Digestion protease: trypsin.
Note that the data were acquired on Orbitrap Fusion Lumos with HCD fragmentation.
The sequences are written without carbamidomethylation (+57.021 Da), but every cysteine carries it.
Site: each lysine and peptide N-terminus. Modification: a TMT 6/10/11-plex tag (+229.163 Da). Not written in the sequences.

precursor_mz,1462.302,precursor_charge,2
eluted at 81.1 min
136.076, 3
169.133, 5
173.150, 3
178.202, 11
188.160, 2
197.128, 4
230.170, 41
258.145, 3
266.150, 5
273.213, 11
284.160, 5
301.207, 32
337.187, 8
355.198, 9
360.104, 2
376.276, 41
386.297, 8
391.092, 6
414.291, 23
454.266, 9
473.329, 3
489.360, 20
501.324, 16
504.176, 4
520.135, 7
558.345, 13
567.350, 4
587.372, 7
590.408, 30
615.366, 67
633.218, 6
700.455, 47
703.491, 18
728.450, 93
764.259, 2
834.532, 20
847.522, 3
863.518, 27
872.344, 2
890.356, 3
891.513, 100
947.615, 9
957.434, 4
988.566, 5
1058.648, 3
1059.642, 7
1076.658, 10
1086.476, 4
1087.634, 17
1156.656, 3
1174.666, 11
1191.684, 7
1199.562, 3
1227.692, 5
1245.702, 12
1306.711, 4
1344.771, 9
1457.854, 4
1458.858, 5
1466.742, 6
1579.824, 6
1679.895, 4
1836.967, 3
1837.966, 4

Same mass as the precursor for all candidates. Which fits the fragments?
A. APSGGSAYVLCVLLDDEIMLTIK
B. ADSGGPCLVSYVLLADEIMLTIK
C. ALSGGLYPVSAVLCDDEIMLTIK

C; ALSGGLYPVSAVLCDDEIMLTIK. Series b and y, matched ions: 10 for A, 9 for B and 25 for C.

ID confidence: 0.99
Matched peaks:
| m/z | ion |
|---|---|
| 136.076 | imm Y |
| 169.133 | int(PV-CO) |
| 197.128 | int(PV) |
| 230.170 | cleaved tag |
| 258.145 | int(LSG) |
| 266.150 | int(PVS-H2O) |
| 273.213 | a_1 |
| 284.160 | int(PVS) |
| 301.207 | b_1 |
| 355.198 | int(PVSA) |
| 360.104 | int(DDE) |
| 376.276 | y_1 |
| 386.297 | a_2 |
| 391.092 | int(CDD) |
| 414.291 | b_2 |
| 454.266 | int(PVSAV) |
| 473.329 | a_3 |
| 489.360 | y_2 |
| 501.324 | b_3 |
| 504.176 | int(LCDD) |
| 520.135 | int(CDDE) |
| 558.345 | b_4 |
| 567.350 | int(PVSAVL) |
| 587.372 | a_5 |
| 590.408 | y_3 |
| 615.366 | b_5 |
| 700.455 | a_6 |
| 703.491 | y_4 |
| 728.450 | b_6 |
| 834.532 | y_5 |
| 863.518 | a_7 |
| 891.513 | b_7 |
| 947.615 | y_6 |
| 988.566 | b_8 |
| 1058.648 | y_7-H2O |
| 1059.642 | a_9 |
| 1076.658 | y_7 |
| 1087.634 | b_9 |
| 1156.656 | b_10-H2O |
| 1174.666 | b_10 |
| 1191.684 | y_8 |
| 1227.692 | b_11-H2O |
| 1245.702 | b_11 |
| 1306.711 | y_9 |
| 1344.771 | b_12 |
| 1457.854 | b_13 |
| 1458.858 | b_13 13C |
| 1466.742 | y_10 |
| 1579.824 | y_11 |
| 1836.967 | y_14 |
| 1837.966 | y_14 13C |